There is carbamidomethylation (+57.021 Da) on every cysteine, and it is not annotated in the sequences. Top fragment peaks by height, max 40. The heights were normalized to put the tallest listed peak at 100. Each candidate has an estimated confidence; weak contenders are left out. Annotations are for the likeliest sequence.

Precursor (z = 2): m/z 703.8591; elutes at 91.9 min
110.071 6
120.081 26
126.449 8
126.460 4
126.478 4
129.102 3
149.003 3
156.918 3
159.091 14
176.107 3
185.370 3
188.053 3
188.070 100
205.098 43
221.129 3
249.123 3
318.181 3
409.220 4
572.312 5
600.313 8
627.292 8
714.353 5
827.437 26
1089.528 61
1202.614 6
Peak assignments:
- 1089.53: b9
- 205.10: y1
- 120.08: imm F
- 827.44: b7
- 159.09: imm W
- 600.31: b5
- 1202.61: b10
- 110.07: imm H
- 714.35: b6
- 221.13: a2
- 249.12: b2
- 318.18: y2
Peptide: FTTIHNIFDIW
Probability correct: 99%
Alternative assignments: none close
Molecular formula: C69H95N15O17
Calculated monoisotopic mass: 1405.7030 Da
Precursor error: +0.4 ppm
Cleavages seen: 6 of 10
Protein: NMDA receptor-regulated protein 1 (SMACR_03026, A0A8S8ZTY5)
Organism: Sordaria macrospora
Neutral mass: 1405.704 Da
Peptide ends: one end was not made by the enzyme
Stretches of unproven order: F1-T2, T3-H5, F8-D9

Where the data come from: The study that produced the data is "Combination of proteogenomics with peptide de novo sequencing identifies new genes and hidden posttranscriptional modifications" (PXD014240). This sample is of Sordaria macrospora origin. Digestion of the proteins employed trypsin.